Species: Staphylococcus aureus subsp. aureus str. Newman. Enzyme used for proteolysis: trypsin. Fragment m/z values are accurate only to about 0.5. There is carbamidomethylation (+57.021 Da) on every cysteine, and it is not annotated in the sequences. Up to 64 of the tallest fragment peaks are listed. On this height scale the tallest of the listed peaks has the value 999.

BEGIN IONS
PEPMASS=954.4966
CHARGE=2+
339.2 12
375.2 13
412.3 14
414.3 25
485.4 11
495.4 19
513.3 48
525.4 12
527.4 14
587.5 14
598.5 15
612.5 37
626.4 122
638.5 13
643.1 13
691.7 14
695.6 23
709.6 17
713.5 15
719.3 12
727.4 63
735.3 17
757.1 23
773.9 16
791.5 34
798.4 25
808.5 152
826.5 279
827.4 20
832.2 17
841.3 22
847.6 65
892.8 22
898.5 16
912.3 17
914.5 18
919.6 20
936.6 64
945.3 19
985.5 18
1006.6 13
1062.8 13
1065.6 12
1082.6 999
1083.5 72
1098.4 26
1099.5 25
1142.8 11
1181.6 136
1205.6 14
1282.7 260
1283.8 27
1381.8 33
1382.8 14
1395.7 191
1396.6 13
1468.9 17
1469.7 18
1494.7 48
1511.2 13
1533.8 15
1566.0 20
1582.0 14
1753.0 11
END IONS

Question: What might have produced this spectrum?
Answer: VDKAVITVPAYFNDAER - 0.99

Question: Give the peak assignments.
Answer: 375.2 = y3+, 414.3 = b4+, 513.3 = b5+, 626.4 = b6+, 727.4 = b7+, 798.4 = a8+, 808.5 = b8-H2O+, 826.5 = b8+, 827.4 = b8+ M+1, 847.6 = y15++, 1082.6 = y9+, 1083.5 = y9+ M+1, 1181.6 = y10+, 1282.7 = y11+, 1283.8 = y11+ M+1, 1395.7 = y12+, 1396.6 = y12+ M+1, 1494.7 = y13+, 1533.8 = b14+, 1566.0 = y14+